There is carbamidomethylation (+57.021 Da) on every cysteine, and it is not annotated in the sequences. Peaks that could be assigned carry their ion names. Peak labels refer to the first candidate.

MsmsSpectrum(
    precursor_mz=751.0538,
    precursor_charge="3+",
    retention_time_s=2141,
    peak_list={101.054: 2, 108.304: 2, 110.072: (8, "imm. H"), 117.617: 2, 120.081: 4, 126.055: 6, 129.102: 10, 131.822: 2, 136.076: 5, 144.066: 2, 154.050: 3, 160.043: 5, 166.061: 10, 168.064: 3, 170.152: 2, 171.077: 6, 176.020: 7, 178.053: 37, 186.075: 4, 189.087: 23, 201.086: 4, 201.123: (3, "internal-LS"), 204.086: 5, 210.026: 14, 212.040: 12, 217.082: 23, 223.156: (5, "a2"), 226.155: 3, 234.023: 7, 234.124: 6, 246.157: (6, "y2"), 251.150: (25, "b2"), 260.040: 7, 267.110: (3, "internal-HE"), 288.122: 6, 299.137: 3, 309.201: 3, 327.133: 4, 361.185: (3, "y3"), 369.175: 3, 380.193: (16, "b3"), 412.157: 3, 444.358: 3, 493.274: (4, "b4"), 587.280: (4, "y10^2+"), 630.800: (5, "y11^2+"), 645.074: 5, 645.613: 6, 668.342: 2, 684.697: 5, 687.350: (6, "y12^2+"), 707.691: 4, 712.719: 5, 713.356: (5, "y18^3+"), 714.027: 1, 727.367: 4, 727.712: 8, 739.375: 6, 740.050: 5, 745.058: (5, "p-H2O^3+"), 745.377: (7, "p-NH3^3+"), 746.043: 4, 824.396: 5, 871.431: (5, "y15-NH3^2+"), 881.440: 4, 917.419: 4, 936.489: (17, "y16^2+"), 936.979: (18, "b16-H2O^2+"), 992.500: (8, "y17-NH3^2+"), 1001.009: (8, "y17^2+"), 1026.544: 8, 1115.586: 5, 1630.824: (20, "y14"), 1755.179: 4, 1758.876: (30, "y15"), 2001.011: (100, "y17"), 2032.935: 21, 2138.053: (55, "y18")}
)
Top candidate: LHELQEKLSPLGEEMRDRA
Probability correct: 99%
Elemental formula: C95H159N29O32S
Calculated mass: 2250.1427 Da
Error: -1.4 ppm
Share of listed intensity explained: 51%
Protein match: Apolipoprotein A-I (APOA1, P02647)
Position in protein: 158-176
Organism: Homo sapiens
Measured neutral mass: 2250.140 Da
Order not shown by the fragments: E6-K7, P10-R16, R18-A19

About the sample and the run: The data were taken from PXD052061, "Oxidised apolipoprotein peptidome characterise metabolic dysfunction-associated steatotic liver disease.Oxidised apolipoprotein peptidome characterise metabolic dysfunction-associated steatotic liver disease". The sample derives from Homo sapiens. Experimental condition: material: serum. Peptides analyzed as is, no protease digest. Instrument of acquisition: Q Exactive.